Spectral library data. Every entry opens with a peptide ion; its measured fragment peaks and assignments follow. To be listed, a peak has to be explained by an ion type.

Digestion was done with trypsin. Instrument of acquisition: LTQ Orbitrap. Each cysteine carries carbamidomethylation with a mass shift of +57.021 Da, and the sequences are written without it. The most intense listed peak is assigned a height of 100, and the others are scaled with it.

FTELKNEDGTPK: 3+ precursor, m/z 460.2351
120.081 100 imm. F
129.102 49 y1-H2O
130.086 5 y1-NH3
147.113 12 y1
203.102 15 internal-TE-CO
213.088 4 internal-TE-H2O
221.129 25 a2
231.100 21 internal-TE
242.187 6 internal-LK
244.166 53 y2
249.124 8 b2
345.211 3 y3
384.224 15 y4-H2O
402.241 9 y4
435.719 4 y8-H2O(2+)
436.220 4 y8-NH3(2+)
444.728 10 y8(2+)
501.273 10 y9(2+)
556.784 5 y10-H2O(2+)
557.280 6 y10-NH3(2+)
616.320 8 y11(2+)
628.290 6 y6-H2O
646.300 10 y6
742.335 10 y7-H2O
743.327 6 y7-NH3
760.346 32 y7
870.424 5 y8-H2O
888.443 17 y8
1001.525 8 y9
Assignment confidence: 99%